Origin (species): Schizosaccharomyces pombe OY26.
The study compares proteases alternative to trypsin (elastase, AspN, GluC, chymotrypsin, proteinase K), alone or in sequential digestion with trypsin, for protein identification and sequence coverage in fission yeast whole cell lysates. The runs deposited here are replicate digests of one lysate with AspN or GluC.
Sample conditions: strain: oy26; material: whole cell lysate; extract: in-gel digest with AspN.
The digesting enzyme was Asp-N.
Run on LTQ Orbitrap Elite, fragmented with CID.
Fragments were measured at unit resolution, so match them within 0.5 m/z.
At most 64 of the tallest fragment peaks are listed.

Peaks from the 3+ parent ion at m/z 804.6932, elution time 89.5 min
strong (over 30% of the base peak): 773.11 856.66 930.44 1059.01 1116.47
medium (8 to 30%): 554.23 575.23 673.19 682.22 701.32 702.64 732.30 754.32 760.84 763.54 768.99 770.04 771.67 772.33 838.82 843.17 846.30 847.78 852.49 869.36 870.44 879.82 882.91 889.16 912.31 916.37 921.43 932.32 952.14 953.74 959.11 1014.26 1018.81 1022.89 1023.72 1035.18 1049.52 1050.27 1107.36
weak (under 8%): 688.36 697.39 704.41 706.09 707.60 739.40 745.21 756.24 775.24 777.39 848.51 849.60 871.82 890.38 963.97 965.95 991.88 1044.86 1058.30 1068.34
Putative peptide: DYVEEGSGTGIVHQAPAFGEADY [fairly confident]
Chemical formula: C106H150N26O39 | Calculated monoisotopic mass: 2411.0553 Da | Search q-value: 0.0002 | Precursor neutral mass: 2411.058 Da
Annotation: {"554.23": "y5", "701.32": "y6", "754.32": "y7-H2O", "772.33": "y7", "856.66": "b17²⁺", "869.36": "y8", "870.44": "y8 M+1", "889.16": "y18²⁺", "953.74": "y19²⁺", "1022.89": "b20²⁺", "1068.34": "y10", "1116.47": "b22²⁺"}